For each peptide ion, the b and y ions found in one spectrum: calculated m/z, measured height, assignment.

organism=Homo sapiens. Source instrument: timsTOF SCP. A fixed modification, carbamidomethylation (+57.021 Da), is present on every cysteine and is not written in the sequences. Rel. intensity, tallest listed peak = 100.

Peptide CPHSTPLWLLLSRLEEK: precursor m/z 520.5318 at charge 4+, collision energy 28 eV
381.211: 69 = y6²⁺
395.150: 71 = b3
405.198: 90 = y3
494.295: 74 = y8²⁺
550.837: 80 = y9²⁺
583.229: 11 = b5
643.877: 63 = y10²⁺
700.419: 100 = y11²⁺
761.415: 43 = y6
793.366: 51 = b7
874.499: 35 = y7
987.583: 64 = y8

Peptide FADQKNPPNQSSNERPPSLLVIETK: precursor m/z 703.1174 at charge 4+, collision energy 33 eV
219.113: 36 = b2
248.160: 32 = y2
334.140: 21 = b3
377.203: 49 = y3
449.725: 44 = b8²⁺
462.198: 42 = b4
490.287: 35 = y4
506.746: 61 = b9²⁺
548.834: 79 = y10²⁺
570.775: 43 = b10²⁺
589.356: 41 = y5
590.293: 23 = b5
614.291: 59 = b11²⁺
626.885: 18 = y11²⁺
702.440: 23 = y6
704.336: 32 = b6
748.428: 31 = y13²⁺
791.944: 100 = y14²⁺
835.460: 31 = y15²⁺
899.489: 39 = y16²⁺
954.453: 30 = b17²⁺
956.510: 13 = y17²⁺
999.608: 39 = y9
1053.563: 25 = y19²⁺
1054.511: 23 = b19²⁺
1252.762: 9 = y11

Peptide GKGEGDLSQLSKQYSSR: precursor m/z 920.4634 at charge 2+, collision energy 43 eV
349.183: 91 = y3
429.209: 53 = b5
512.246: 68 = y4
544.236: 100 = b6
640.305: 36 = y5
657.320: 42 = b7
768.400: 13 = y6
855.432: 57 = y7

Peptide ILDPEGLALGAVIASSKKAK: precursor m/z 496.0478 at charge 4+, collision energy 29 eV
346.245: 49 = y3
466.300: 100 = y9²⁺
501.819: 42 = y10²⁺
530.330: 40 = y11²⁺
622.390: 70 = y13²⁺
625.319: 38 = b6
648.404: 51 = y6
719.441: 27 = y7
809.440: 35 = b8
832.525: 31 = y8

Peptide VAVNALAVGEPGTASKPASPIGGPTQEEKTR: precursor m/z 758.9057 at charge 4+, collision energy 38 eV
384.224: 68 = b4
395.706: 76 = y6²⁺
404.262: 50 = y3
455.261: 47 = b5
494.757: 53 = y8²⁺
523.267: 71 = y9²⁺
533.304: 47 = y4
551.778: 100 = y10²⁺
568.345: 25 = b6
639.382: 43 = b7
656.846: 89 = y12²⁺
662.347: 51 = y5
738.451: 23 = b8
784.407: 76 = y15²⁺
790.405: 45 = y6
848.455: 59 = y16²⁺
891.453: 25 = y7
988.506: 65 = y8
1045.527: 42 = y9
1055.050: 25 = y21²⁺
1102.549: 22 = y10
1399.718: 28 = y13

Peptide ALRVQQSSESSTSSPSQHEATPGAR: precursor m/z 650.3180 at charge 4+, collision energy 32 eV
284.682: 52 = b5²⁺
341.230: 54 = b3
392.227: 51 = b7²⁺
400.230: 60 = y4
419.712: 54 = y8²⁺
440.298: 39 = b4
483.741: 42 = y9²⁺
501.278: 7 = y5
527.257: 44 = y10²⁺
568.357: 46 = b5
572.315: 6 = y6
575.784: 96 = y11²⁺
619.300: 64 = y12²⁺
662.816: 63 = y13²⁺
696.415: 6 = b6
701.358: 39 = y7
713.339: 57 = y14²⁺
756.856: 56 = y15²⁺
800.372: 92 = y16²⁺
838.417: 100 = y8
870.479: 21 = b8
949.454: 16 = b18²⁺
999.522: 15 = b9
1053.507: 16 = y10

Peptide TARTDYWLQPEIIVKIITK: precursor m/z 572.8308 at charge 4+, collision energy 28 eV
248.160: 100 = y2
545.268: 44 = b5
708.331: 66 = b6
814.576: 75 = y7
894.410: 85 = b7
1007.495: 34 = b8

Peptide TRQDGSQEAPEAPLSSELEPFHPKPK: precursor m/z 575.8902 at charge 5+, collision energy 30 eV
244.166: 100 = y2
303.690: 66 = y5²⁺
451.702: 88 = b8²⁺
469.313: 46 = y4
558.263: 45 = b5
698.367: 42 = y12²⁺
773.354: 11 = b7
803.435: 82 = y14²⁺
902.396: 47 = b8